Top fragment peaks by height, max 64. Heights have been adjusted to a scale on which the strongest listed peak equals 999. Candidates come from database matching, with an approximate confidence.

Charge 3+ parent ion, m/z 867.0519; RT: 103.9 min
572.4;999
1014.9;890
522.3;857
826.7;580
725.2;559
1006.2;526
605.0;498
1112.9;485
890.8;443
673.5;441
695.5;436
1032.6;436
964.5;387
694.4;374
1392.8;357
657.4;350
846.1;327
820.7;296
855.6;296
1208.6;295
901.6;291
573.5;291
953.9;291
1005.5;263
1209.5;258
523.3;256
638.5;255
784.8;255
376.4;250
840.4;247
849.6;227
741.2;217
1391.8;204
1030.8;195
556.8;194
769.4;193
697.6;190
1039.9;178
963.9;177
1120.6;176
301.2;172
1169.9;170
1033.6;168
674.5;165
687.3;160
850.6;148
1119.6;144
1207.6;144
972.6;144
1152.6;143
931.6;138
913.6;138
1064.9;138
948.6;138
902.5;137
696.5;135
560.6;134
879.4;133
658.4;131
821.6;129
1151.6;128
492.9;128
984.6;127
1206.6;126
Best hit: (tmt)-APGSDPFMSSGQGPN(deam)GGMGDPYSR, 0.75
Fragment matches: 301.2: b1, 522.3: y4, 523.3: y4 13C, 605.0: y12(2+), 657.4: b5, 658.4: b5 13C, 687.3: b12-H2O(2+), 694.4: y6, 697.6: y14(2+), 725.2: b13(2+), 741.2: y15(2+), 784.8: y16(2+), 901.6: b7, 902.5: b7 13C, 1032.6: b8, 1033.6: b8 13C, 1119.6: b9, 1151.6: y11, 1206.6: b10, 1208.6: y12, 1209.5: y12 13C, 1391.8: b12

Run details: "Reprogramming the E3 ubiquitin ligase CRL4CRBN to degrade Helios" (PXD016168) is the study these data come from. Sample source (organism): Homo sapiens. Sample conditions: run type: fraction series; strain: Jurkat; material: cells; health: T-cell acute lymphoblastic leukemia cell line; time: 4 hours; tmt channels: vehicle (DMSO) x3, ALV1 1 µM, ALV2 1 µM; fraction: 15. Proteins were cut into peptides with trypsin. MS2 spectra: CID, acquired on Orbitrap Fusion Lumos. Expect fragment mass errors of up to 0.5 m/z.